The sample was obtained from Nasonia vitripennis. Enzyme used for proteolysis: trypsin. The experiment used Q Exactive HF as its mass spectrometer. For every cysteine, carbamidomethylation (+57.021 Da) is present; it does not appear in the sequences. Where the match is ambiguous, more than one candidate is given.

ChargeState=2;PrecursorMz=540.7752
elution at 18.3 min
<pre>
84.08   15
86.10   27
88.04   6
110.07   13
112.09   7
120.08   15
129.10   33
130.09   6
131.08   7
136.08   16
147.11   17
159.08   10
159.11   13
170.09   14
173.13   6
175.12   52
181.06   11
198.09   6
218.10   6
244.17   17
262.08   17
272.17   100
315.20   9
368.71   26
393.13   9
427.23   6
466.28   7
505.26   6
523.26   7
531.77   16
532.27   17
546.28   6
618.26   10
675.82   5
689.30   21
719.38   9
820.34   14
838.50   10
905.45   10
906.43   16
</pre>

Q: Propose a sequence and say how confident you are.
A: ASGEYRLER (98%)

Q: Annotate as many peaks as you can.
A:
86.10: immonium L/I
112.09: immonium R-17
131.08: a2
136.08: immonium Y
159.08: b2
175.12: y1
198.09: b3-18
368.71: y5^2
505.26: y8^2
531.77: parent-18^2
532.27: parent-17^2
719.38: y5-17
905.45: y7-17
906.43: b8
Likely interfering peptide: NM(+15.99)MAACDPR/2 at m/z 541.21, with b2 262.08, y2 272.17, b3 393.13, y5 618.26, y6 689.30, y7 820.34